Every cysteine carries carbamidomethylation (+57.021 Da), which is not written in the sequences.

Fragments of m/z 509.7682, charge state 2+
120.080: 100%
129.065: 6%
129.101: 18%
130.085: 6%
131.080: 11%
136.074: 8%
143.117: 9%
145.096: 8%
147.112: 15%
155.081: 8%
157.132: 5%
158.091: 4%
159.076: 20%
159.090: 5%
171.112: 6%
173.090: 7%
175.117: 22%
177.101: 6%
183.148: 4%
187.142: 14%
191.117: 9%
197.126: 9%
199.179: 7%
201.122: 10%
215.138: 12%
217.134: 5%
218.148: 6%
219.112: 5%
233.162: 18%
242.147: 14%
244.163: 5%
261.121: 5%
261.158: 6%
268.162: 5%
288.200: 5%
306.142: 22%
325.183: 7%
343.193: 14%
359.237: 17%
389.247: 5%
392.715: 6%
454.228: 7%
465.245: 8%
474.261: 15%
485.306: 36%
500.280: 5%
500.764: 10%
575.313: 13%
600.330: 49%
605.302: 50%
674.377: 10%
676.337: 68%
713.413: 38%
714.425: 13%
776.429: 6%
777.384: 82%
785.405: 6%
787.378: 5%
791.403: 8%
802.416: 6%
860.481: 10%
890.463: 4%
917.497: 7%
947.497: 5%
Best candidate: AGLTAMDALR
Confidence: 90%
Molecular formula: C42H75N13O14S
Monoisotopic mass: 1017.5277 Da
Mass error: -5.8 ppm
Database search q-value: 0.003
Measured neutral mass: 1017.522 Da
Order taken from the database: A1-G2
Matched peaks:
120.080: 100% unknown
129.065: 6% b2
129.101: 18% unknown
130.085: 6% unknown
131.080: 11% unknown
136.074: 8% unknown
143.117: 9% unknown
145.096: 8% unknown
147.112: 15% unknown
155.081: 8% unknown
157.132: 5% unknown
158.091: 4% y1-NH3
159.076: 20% unknown
159.090: 5% unknown
171.112: 6% unknown
173.090: 7% unknown
175.117: 22% y1
177.101: 6% unknown
183.148: 4% unknown
187.142: 14% unknown
191.117: 9% unknown
197.126: 9% unknown
199.179: 7% unknown
201.122: 10% unknown
215.138: 12% unknown
217.134: 5% unknown
218.148: 6% unknown
219.112: 5% unknown
233.162: 18% unknown
242.147: 14% b3
244.163: 5% unknown
261.121: 5% unknown
261.158: 6% unknown
268.162: 5% unknown
288.200: 5% y2
306.142: 22% unknown
325.183: 7% b4-H2O
343.193: 14% b4
359.237: 17% y3
389.247: 5% unknown
392.715: 6% unknown
454.228: 7% unknown
465.245: 8% y9-H2O++
474.261: 15% y4
485.306: 36% unknown
500.280: 5% unknown
500.764: 10% precursor-H2O++
575.313: 13% unknown
600.330: 49% unknown
605.302: 50% y5
674.377: 10% unknown
676.337: 68% y6
713.413: 38% unknown
714.425: 13% unknown
776.429: 6% unknown
777.384: 82% y7
785.405: 6% unknown
787.378: 5% unknown
791.403: 8% unknown
802.416: 6% unknown
860.481: 10% unknown
890.463: 4% y8
917.497: 7% unknown
947.497: 5% unknown

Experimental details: The proteins underwent trypsin digestion. Spectra from Orbitrap Exploris 480, fragmentation method HCD.